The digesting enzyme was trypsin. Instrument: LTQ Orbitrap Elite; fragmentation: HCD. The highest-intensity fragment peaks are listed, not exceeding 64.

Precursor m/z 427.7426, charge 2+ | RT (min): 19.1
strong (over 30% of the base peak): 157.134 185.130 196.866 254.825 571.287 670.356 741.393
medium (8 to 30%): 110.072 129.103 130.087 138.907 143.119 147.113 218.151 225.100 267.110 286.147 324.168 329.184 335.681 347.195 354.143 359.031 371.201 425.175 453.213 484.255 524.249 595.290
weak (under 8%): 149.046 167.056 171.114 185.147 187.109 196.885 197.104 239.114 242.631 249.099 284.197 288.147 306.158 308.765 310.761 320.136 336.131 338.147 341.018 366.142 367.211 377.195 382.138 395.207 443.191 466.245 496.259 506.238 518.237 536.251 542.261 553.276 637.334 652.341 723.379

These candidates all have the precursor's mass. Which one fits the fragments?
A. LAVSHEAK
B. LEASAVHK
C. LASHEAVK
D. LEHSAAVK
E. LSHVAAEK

The answer is A.

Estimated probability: 0.99
Assigned peaks:
110.07 Imm-H
129.10 y1-H2O
130.09 y1-NH3
143.12 internal AV-CO
147.11 y1
157.13 a2
171.11 internal AV
185.13 b2
187.11 internal VS
197.10 internal SH-CO
218.15 y2
225.10 internal SH
239.11 internal HE-CO
242.63 y4²⁺
249.10 internal HE-H2O
267.11 internal HE
284.20 b3
286.15 y5²⁺
306.16 internal VSH-H2O
320.14 internal HEA-H2O
324.17 internal VSH
329.18 y3-H2O
335.68 y6²⁺
336.13 internal SHE-H2O
338.15 internal HEA
347.20 y3
354.14 internal SHE
371.20 y7²⁺
395.21 internal AVSH
453.21 internal VSHE
466.25 y4-H2O
484.26 y4
553.28 y5-H2O
571.29 y5
637.33 b6
652.34 y6-H2O
670.36 y6
723.38 y7-H2O
741.39 y7